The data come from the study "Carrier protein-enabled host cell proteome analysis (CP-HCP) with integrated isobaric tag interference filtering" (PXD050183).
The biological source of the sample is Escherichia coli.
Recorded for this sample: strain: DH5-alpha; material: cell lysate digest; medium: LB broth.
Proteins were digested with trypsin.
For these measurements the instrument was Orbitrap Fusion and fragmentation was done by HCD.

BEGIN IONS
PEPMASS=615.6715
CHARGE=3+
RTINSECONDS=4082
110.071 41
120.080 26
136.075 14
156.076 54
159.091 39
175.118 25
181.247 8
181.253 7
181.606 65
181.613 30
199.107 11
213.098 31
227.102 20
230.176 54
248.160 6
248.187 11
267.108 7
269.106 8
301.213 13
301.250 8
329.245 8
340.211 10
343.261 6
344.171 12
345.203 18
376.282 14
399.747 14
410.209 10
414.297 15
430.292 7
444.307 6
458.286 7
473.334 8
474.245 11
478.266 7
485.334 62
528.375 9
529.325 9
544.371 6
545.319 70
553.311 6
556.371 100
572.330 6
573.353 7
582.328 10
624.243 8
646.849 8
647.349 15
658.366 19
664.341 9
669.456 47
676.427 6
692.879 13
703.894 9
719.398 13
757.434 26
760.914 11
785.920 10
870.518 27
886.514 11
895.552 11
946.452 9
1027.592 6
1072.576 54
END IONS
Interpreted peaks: 156.076 is y1, 213.098 is y2, 553.311 is y5, 410.209 is y7^2, 301.213 is b1, 414.297 is b2, 485.334 is b3, 556.371 is b4, 669.456 is b5, 895.552 is b7, 582.328 is b9^2, 646.849 is b10^2, 664.341 is y6-H2O, 528.375 is a4, 110.071 is imm H
Putative peptide: (+229.16)-AIAAIPEMHELNIGH - 99%
PTMs: a TMT 6/10/11-plex tag on the N-terminus; Bonds covered: 11 of 14; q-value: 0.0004; Protein: Pyridoxine 5'-phosphate synthase (pdxJ, P0A795); Position in protein: 202-216; Organism: Escherichia coli; Residues the ladder does not order: P6-E7, L11-I13